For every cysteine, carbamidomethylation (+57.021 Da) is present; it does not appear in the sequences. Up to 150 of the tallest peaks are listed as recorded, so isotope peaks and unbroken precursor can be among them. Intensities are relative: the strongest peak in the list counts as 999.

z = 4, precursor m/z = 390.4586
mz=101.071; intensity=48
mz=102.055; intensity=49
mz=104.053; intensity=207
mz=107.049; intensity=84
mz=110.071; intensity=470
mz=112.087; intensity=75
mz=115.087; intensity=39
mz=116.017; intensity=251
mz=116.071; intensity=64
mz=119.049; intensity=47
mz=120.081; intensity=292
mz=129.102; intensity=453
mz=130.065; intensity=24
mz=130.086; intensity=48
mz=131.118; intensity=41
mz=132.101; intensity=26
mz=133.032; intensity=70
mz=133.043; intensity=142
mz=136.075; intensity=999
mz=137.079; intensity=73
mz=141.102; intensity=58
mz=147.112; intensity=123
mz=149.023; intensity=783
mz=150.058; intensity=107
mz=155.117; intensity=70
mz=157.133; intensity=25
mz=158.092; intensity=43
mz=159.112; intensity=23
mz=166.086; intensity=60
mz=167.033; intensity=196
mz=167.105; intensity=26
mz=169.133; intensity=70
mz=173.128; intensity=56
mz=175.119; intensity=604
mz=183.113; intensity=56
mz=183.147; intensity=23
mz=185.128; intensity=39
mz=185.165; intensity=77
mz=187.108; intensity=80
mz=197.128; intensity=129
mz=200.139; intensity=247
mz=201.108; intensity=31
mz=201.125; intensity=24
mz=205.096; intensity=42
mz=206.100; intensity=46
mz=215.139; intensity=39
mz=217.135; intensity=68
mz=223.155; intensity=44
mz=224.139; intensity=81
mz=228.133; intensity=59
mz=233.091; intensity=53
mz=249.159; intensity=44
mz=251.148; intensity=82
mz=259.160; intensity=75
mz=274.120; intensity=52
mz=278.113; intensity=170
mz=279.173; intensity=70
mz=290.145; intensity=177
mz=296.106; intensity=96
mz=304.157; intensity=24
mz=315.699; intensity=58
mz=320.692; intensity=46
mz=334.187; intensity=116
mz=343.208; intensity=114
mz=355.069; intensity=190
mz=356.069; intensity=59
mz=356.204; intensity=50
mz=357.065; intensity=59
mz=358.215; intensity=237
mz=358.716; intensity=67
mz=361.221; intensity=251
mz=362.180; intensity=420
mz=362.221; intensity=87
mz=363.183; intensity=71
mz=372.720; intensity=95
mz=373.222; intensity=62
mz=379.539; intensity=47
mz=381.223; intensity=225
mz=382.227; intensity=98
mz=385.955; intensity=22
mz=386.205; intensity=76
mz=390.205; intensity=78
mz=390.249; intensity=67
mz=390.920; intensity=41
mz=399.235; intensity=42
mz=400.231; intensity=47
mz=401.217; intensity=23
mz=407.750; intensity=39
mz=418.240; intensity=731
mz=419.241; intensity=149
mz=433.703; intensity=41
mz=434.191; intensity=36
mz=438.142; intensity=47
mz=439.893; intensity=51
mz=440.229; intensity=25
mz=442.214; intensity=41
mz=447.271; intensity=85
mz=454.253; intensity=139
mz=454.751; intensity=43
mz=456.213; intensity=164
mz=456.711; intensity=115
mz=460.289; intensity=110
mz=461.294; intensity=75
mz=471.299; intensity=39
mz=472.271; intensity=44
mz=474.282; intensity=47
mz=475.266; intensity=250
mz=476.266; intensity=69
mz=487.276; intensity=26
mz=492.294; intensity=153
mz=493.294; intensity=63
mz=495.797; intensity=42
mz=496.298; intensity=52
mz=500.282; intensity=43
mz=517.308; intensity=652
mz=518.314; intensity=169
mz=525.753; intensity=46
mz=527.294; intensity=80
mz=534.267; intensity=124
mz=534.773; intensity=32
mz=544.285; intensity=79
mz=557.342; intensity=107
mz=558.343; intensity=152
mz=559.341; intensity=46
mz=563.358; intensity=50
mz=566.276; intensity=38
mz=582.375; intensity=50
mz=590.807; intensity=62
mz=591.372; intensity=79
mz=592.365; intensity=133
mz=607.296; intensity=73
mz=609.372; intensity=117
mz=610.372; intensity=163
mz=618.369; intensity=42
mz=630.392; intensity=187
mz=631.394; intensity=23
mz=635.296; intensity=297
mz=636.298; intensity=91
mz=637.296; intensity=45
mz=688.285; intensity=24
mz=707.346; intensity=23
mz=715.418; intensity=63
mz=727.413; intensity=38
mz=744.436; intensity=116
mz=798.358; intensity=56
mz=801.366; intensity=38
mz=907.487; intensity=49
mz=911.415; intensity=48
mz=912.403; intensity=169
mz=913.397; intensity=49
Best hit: QLHLCYNIVKDR
ID confidence: 99%
Chemical formula: C68H111N21O19S | Calculated monoisotopic mass: 1557.8086 Da | Precursor error: -2.1 ppm | Intensity explained: 51% | Backbone bonds with an ion: 10 of 11 | From protein: Peptide-N(4)-(N-acetyl-beta-glucosaminyl)asparagine amidase (NGLY1, Q96IV0) | Position in protein: 492-503 | Species: Homo sapiens | Precursor neutral mass: 1557.805 Da | Residues the ladder does not order: Q1-L2
Fragment assignments:
mz,ion
101.071,a(1)
110.071,immonium H
112.087,immonium R-17
133.043,immonium C(cam)
136.075,immonium Y
137.079,immonium Y M+1
158.092,y(1)-17
175.119,y(1)
200.139,internal NI-28
201.108,y(3)-17^2+
223.155,internal LH-28
224.139,b(2)-18
228.133,internal NI
251.148,internal LH
259.160,y(4)^2+
274.120,internal LC
278.113,internal YN
290.145,y(2)
315.699,y(5)^2+
362.180,b(3)-17
363.183,b(3)-17 M+1
372.720,y(6)^2+
373.222,y(6)^2+ M+1
385.955,p-18^4+
386.205,p-17^4+
400.231,y(3)-18
401.217,y(3)-17
418.240,y(3)
419.241,y(3) M+1
438.142,internal CYN
439.893,y(10)^3+
440.229,y(10)^3+ M+1
454.253,y(7)^2+
454.751,y(7)^2+ M+1
456.213,b(7)-18^2+
456.711,b(7)-18^2+ M+1
474.282,b(4)-18
475.266,b(4)-17
476.266,b(4)-17 M+1
492.294,b(4)
493.294,b(4) M+1
500.282,y(4)-17
517.308,y(4)
518.314,y(4) M+1
525.753,y(8)-17^2+
534.267,y(8)^2+
534.773,y(8)^2+ M+1
590.807,y(9)^2+
630.392,y(5)
631.394,y(5) M+1
635.296,b(5)-17
636.298,b(5)-17 M+1
637.296,b(5)-17 M+2
727.413,y(6)-17
744.436,y(6)
798.358,b(6)-17
911.415,b(7)-18
912.403,b(7)-17

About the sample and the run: Sample organism: Homo sapiens. Sample details: material: ejaculated spermatozoa. Digestion of the proteins employed trypsin. The fragments were produced by HCD.